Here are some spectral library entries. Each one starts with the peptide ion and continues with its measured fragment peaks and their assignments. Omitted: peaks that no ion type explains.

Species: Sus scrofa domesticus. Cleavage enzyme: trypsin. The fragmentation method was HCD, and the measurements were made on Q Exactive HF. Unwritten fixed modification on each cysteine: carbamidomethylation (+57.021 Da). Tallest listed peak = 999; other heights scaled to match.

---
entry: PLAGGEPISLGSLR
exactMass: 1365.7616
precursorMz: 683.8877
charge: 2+
mz: [175.119, 183.150, 211.145, 227.102, 282.181, 298.176, 525.268, 632.374, 842.510, 1028.565, 1085.586, 1156.631, 1269.708]
height: [102, 847, 431, 89, 132, 93, 139, 137, 857, 107, 439, 999, 178]
ann: ["y1", "a2", "b2", "int. EP", "b3", "int. PIS", "b6", "y6", "y8", "y10", "y11", "y12", "y13"]
ID confidence: 0.99